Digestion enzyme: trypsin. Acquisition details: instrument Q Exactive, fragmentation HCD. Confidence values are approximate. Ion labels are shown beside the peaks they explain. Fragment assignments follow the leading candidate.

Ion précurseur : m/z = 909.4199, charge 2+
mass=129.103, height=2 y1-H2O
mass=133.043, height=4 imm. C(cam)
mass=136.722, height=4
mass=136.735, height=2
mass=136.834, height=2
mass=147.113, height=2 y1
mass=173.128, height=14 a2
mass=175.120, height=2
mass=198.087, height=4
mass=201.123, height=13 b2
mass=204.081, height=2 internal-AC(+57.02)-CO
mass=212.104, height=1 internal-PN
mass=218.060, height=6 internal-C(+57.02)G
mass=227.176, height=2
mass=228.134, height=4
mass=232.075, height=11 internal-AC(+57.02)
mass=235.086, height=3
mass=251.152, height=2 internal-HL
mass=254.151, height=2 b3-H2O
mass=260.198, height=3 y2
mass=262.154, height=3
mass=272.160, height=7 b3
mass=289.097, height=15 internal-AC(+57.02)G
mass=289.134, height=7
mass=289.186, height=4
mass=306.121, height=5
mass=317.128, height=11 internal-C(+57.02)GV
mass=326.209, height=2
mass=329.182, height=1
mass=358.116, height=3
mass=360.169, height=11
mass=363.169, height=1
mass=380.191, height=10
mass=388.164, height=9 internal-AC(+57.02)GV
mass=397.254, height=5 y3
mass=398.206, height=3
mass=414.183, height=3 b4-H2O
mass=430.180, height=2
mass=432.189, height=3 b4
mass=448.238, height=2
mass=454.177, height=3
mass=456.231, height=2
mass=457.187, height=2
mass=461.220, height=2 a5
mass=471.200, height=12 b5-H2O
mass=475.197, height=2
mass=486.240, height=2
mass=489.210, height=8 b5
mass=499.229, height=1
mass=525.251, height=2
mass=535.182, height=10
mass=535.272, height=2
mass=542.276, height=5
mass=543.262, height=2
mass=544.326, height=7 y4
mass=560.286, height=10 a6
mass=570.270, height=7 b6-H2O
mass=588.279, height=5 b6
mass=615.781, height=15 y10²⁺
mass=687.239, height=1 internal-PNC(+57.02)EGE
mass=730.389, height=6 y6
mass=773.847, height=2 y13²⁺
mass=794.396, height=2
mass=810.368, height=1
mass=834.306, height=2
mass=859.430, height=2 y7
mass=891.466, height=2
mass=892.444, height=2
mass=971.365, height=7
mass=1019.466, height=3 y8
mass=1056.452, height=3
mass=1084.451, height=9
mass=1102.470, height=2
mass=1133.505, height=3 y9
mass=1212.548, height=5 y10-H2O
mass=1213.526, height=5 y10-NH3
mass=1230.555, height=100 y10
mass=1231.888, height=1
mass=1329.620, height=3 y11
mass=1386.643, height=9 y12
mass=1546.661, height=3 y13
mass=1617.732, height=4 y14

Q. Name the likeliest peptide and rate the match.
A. SIAC(+57.02)GVPNC(+57.02)EGEFHLK
Match confidence: firm, 99%
Close rivals: none found

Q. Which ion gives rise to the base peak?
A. m/z 1230.555 is assigned as y10, that is, the last 10 residues (PNCEGEFHLK), charge 1+.

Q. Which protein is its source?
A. Uncharacterized protein (PSYICH_LOCUS9647, A0A9P0CZT7), residues 30 to 45.